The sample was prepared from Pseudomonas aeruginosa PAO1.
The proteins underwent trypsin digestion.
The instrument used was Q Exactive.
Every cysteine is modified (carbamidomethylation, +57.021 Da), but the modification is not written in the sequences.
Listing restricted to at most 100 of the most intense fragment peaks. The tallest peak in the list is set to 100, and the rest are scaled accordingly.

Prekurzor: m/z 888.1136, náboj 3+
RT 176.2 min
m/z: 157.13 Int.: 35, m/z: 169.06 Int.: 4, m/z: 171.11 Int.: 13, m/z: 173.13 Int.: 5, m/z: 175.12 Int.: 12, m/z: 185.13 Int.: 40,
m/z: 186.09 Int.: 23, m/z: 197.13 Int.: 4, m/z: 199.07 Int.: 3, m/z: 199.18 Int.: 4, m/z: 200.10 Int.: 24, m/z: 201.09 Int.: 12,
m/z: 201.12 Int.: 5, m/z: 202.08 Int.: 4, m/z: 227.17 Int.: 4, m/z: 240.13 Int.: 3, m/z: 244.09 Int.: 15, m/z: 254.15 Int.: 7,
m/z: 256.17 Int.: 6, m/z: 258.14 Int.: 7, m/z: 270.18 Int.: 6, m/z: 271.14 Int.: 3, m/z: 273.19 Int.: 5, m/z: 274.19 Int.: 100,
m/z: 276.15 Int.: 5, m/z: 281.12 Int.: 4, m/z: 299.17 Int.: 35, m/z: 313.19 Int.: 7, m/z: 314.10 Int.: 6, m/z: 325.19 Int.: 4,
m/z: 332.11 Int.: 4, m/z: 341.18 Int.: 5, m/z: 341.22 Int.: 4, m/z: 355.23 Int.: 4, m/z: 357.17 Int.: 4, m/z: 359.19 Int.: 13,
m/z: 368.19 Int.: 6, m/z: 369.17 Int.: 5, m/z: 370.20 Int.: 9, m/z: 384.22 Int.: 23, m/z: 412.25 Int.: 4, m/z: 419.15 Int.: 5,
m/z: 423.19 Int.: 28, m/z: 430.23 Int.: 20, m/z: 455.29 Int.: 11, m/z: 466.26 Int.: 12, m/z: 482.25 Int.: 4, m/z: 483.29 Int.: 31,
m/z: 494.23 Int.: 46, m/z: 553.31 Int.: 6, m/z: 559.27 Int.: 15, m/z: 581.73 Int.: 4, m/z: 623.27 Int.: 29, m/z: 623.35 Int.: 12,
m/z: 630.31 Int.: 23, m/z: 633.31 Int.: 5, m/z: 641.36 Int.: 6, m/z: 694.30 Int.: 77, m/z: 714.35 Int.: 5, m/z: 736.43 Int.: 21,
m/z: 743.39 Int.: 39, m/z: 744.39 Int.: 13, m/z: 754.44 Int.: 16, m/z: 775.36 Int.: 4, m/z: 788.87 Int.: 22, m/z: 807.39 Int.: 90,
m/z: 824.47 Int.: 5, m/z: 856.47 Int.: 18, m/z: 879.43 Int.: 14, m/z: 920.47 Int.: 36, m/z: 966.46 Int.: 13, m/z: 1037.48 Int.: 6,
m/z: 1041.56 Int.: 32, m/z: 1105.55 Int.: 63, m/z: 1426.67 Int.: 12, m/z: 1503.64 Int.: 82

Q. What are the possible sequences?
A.
1. AIAQVGTISANSDESIGQIIAEAM(ox)EK	0.99

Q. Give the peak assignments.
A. 276.15 = y2; 423.19 = y3; 494.23 = y4; 623.27 = y5; 694.30 = y6; 807.39 = y7; 920.47 = y8; 1105.55 = y10; 775.36 = y14++; 185.13 = b2; 256.17 = b3; 384.22 = b4; 483.29 = b5; 641.36 = b7; 754.44 = b8; 258.14 = y2-H2O; 359.19 = y3-CH4SO; 430.23 = y4-CH4SO; 559.27 = y5-CH4SO; 630.31 = y6-CH4SO; 743.39 = y7-CH4SO; 856.47 = y8-CH4SO; 466.26 = b5-NH3; 623.35 = b7-H2O; 736.43 = b8-H2O; 1426.67 = b15-H2O; 157.13 = a2; 455.29 = a5; 171.11 = internal-IG; 173.13 = internal-IS-CO; 186.09 = internal-AN; 199.18 = internal-II-CO; 200.10 = internal-AQ; 201.09 = internal-AE; 201.12 = internal-IS; 202.08 = internal-NS; 227.17 = internal-II; 299.17 = internal-AQV; 313.19 = internal-IAQ; 314.10 = internal-SDE-H2O; 332.11 = internal-SDE; 355.23 = internal-QII; 412.25 = internal-IAQV

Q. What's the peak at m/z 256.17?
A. It is b3 at m/z 256.17: the first 3 residues (AIA), charge 1+.

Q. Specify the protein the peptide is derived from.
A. Chaperonin GroEL (groEL, P30718), residues 143 to 168.

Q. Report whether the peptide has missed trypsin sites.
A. No site was missed.